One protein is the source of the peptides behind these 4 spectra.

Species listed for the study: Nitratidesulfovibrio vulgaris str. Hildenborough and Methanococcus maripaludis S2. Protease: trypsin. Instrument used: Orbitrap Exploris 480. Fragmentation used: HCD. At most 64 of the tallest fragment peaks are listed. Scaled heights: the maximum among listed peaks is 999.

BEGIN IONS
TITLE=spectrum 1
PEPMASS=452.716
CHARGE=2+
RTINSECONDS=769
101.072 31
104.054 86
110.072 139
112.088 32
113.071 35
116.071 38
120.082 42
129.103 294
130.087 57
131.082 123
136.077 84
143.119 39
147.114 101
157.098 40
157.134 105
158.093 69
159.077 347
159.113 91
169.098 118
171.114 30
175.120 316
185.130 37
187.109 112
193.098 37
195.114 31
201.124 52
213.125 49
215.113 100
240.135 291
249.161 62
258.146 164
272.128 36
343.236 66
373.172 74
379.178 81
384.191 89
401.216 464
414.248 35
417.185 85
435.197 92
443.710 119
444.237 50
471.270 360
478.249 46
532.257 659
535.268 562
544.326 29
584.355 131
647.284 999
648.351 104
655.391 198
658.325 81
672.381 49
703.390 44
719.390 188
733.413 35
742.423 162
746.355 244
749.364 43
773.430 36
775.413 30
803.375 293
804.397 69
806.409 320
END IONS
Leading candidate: TGVDMPER
Chance of being right: 0.99
Explained peaks: 104.054: immonium M | 112.088: immonium R-NH3 | 129.103: int. GV-CO | 131.082: a2 | 157.098: int. GV | 158.093: y1-NH3 | 159.077: b2 | 175.120: y1 | 240.135: b3-H2O | 258.146: b3 | 272.128: int. GVD | 373.172: b4 | 384.191: y3-NH3 | 401.216: y3 | 443.710: precursor-H2O++ | 532.257: y4 | 647.284: y5 | 746.355: y6 | 803.375: y7
Likely co-fragmented peptide: VSAIGVGM[Oxidation]R [z=2] - 187.109: b2 | 379.178: y3 | 478.249: y4 | 535.268: y5 | 648.351: y6 | 719.390: y7

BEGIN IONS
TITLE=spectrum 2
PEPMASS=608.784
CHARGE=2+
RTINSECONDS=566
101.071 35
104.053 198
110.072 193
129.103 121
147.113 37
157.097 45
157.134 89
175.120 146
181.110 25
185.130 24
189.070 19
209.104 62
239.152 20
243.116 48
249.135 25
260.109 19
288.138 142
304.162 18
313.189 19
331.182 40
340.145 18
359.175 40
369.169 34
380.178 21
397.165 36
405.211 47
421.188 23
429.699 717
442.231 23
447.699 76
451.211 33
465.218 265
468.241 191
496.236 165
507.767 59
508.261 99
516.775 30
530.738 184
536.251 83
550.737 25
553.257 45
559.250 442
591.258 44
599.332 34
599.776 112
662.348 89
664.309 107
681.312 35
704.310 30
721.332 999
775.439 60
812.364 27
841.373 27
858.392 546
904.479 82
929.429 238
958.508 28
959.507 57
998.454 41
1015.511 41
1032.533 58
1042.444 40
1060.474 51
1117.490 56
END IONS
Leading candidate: VGMAHGQMTER
Chance of being right: 0.99
Explained peaks: 101.071: immonium Q | 104.053: immonium M | 110.072: immonium H | 129.103: a2 | 157.097: b2 | 175.120: y1 | 181.110: int. AH-CO | 189.070: int. GM | 209.104: int. AH | 260.109: int. QM | 288.138: b3 | 304.162: y2 | 331.182: a4 | 340.145: int. MAH | 359.175: b4 | 397.165: int. GMAH | 405.211: y3 | 421.188: y7-NH3++ | 429.699: y7++ | 465.218: y8++ | 468.241: a5 | 496.236: b5 | 530.738: y9++ | 536.251: y4 | 550.737: y10-NH3++ | 553.257: b6 | 559.250: y10++ | 599.776: precursor-H2O++ | 664.309: y5 | 681.312: b7 | 704.310: y6-NH3 | 721.332: y6 | 812.364: b8 | 858.392: y7 | 929.429: y8 | 1042.444: b10 | 1060.474: y9 | 1117.490: y10

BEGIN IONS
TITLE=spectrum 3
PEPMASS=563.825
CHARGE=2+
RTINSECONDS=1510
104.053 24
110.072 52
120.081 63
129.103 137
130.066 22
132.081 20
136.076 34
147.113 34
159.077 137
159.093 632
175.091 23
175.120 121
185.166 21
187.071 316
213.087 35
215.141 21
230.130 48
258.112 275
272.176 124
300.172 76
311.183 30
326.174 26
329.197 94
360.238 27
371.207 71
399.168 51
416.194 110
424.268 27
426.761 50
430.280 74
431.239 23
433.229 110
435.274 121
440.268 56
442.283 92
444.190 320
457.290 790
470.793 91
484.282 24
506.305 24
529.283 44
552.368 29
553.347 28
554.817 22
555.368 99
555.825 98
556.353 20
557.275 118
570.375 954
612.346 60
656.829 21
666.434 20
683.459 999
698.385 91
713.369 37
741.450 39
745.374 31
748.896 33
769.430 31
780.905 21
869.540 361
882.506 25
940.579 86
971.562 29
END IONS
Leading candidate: DAAWILPGRK
Chance of being right: 0.99
Explained peaks: 129.103: y1-H2O | 147.113: y1 | 159.077: a2 | 159.093: immonium W | 187.071: b2 | 258.112: b3 | 272.176: int. WI-CO | 300.172: int. WI | 311.183: int. PGR | 360.238: y3 | 371.207: int. AWI | 416.194: a4 | 424.268: int. LPGR | 426.761: y7-NH3++ | 435.274: y7++ | 440.268: y4-NH3 | 444.190: b4 | 457.290: y4 | 470.793: y8++ | 529.283: a5 | 553.347: y5-NH3 | 554.817: precursor-H2O++ | 557.275: b5 | 570.375: y5 | 666.434: y6-NH3 | 683.459: y6 | 869.540: y7 | 940.579: y8

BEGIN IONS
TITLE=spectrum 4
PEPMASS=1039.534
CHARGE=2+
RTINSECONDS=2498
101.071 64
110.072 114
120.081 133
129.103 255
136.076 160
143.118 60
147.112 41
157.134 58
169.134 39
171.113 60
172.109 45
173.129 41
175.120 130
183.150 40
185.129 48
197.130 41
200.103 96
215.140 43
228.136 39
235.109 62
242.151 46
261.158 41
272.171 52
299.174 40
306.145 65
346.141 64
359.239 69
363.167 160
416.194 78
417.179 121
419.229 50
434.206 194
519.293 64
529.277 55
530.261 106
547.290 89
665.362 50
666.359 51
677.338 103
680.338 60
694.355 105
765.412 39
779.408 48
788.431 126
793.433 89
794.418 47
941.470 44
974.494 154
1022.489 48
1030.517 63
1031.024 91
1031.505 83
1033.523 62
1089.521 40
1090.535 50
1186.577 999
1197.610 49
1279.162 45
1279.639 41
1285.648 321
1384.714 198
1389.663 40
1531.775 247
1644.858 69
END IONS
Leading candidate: QAYAIFVVPDADNLSDIAR
Chance of being right: 0.99
Explained peaks: 101.071: a1 | 120.081: immonium F | 136.076: immonium Y | 157.134: int. AI-CO | 169.134: int. VP-CO | 172.109: a2 | 175.120: y1 | 185.129: int. AI | 197.130: int. VP | 200.103: b2 | 228.136: int. NL | 235.109: int. AY | 261.158: int. IF | 306.145: int. AYA | 346.141: b3-NH3 | 359.239: y3 | 363.167: b3 | 416.194: b4-H2O | 417.179: b4-NH3 | 419.229: int. AYAI | 434.206: b4 | 519.293: a5 | 529.277: b5-H2O | 530.261: b5-NH3 | 547.290: b5 | 666.359: a6 | 677.338: b6-NH3 | 694.355: b6 | 788.431: y7 | 793.433: b7 | 974.494: y9 | 1030.517: precursor-H2O++ | 1031.024: precursor-NH3++ | 1089.521: y10 | 1186.577: y11 | 1285.648: y12 | 1384.714: y13 | 1531.775: y14 | 1644.858: y15

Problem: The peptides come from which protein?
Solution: Transcription-repair-coupling factor (mfd, Q72AT7, Nitratidesulfovibrio vulgaris).

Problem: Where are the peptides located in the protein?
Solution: DAAWILPGRK (290-299), TGVDMPER (361-368), VGMAHGQMTER (850-860), QAYAIFVVPDADNLSDIAR (921-939).

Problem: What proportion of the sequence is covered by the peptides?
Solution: Covered residues: 48/1160 (4%).